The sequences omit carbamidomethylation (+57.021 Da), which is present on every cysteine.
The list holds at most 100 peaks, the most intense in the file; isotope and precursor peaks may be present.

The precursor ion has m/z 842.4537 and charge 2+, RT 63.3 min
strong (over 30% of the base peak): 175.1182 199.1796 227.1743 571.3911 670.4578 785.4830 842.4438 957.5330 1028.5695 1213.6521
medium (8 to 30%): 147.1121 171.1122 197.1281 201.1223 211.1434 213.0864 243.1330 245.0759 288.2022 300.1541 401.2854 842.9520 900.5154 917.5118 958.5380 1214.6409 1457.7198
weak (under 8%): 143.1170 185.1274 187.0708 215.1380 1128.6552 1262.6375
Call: LLDQ[Deamidated]GQAGDN[Deamidated]VGLLIR
Confidence in the match: moderate, 80%
Other candidates: LLDQGQAGDN[Deamidated]VGLLIR isolated at M+1 (very low, 10%)
Deamidation and a 13C precursor both add about 1 Da.
Observed mass: 1682.893 Da
Interpreted peaks under the best match:
ion	m/z
y9	957.5330
y10	1028.5695
y6	670.4578
y1	175.1182
y7	785.4830
a2	199.1796
y12	1213.6521
precursor 2+	842.4438
b2	227.1743
y5	571.3911
y8	900.5154
y2	288.2022
GL internal	171.1122
y3	401.2854
y14	1457.7198
y9 13C	958.5380
precursor 2+ 13C	842.9520
DQ[Deamidated] internal	245.0759
GL-CO internal	143.1170
Q[Deamidated]G internal	187.0708

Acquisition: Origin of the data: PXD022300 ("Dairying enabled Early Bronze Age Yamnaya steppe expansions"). Experimental condition: organism: Homo sapiens; material: dental calculus (ancient). Digestion enzyme: trypsin. Acquired on Q Exactive HF.